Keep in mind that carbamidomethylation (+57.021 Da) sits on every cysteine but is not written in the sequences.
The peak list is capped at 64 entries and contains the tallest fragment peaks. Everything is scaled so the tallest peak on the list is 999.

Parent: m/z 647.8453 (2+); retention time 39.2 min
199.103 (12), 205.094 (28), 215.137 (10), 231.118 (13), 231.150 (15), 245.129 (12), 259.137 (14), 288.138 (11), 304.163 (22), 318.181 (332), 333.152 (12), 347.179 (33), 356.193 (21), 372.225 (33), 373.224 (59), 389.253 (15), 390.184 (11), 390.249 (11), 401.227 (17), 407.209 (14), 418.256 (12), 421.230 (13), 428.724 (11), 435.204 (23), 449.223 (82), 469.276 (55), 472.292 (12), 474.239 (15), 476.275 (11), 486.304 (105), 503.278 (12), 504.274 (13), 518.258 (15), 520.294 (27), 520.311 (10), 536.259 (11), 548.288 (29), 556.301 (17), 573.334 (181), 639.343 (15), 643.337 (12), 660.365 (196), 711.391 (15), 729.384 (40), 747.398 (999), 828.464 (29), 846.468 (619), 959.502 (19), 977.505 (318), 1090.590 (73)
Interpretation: GFLMVSSSPLTR (prob. 99%)
PTMs: none
Elemental formula: C57H95N15O17S
Monoisotopic mass: 1293.6751 Da
Precursor mass error: +0.7 ppm
Bonds covered: 8 of 11
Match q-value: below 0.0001
Source protein: Lipoyl synthase (lipA, B8GW82)
Organism: Caulobacter vibrioides
Neutral mass: 1293.676 Da
Stretches of unproven order: G1-F2, L10-R12
Interpreted peaks: y3 (389.253), y4 (486.304), y5 (573.334), y6 (660.365), y7 (747.398), y8 (846.468), y9 (977.505), y10 (1090.590), b2 (205.094), b3 (318.181), b4 (449.223), b5 (548.288), y2-NH3 (259.137), y3-NH3 (372.225), y4-NH3 (469.276), y5-NH3 (556.301), y6-NH3 (643.337), y7-H2O (729.384), y8-H2O (828.464), y9-H2O (959.502), a5 (520.294), LT internal (215.137), MV internal (231.118), LM internal (245.129)

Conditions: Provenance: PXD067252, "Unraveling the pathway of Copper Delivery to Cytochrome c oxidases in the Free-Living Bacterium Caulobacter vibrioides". In terms of species, the sample is from Caulobacter vibrioides NA1000. The sample: strain: NA1000; material: whole cells. Digestion enzyme: trypsin. Instrument = timsTOF Pro.